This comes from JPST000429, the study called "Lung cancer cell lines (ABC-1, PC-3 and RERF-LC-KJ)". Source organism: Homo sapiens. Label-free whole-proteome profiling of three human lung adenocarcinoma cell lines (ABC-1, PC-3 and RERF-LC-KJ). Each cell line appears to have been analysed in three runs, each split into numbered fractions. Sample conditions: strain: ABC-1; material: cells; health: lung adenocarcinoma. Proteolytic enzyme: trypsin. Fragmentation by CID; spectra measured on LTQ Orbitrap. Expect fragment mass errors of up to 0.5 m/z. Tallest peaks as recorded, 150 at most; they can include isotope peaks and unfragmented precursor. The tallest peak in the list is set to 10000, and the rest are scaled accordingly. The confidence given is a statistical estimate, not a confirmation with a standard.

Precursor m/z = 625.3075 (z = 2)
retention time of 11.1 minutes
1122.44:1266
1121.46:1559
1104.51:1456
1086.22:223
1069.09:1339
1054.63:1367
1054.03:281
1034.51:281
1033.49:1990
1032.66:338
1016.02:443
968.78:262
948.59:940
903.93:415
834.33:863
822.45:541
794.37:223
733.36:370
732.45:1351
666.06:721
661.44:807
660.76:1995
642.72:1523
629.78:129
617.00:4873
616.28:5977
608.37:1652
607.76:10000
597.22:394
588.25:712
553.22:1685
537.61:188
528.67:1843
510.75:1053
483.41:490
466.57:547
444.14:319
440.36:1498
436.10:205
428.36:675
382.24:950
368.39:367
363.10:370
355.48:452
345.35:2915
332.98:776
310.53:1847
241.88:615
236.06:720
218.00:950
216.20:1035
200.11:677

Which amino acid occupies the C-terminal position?
K (lysine).

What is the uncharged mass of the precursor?
1248.600 Da, obtained as 2 × (m/z − 1.00728).

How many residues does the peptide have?
It has 12 residues.

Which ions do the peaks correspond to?
218.00 = y2, 661.44 = y6, 732.45 = y7, 1121.46 = y11, 216.20 = b2, 1032.66 = b10, 200.11 = y2-H2O, 444.14 = y4-H2O, 1104.51 = y11-NH3, 616.28 = p-H2O^2+, 733.36 = y7 13C, 1122.44 = y11 13C

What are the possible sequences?
KSNSTAAQEDAK
Probability: 99%

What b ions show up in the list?
b2 and b10.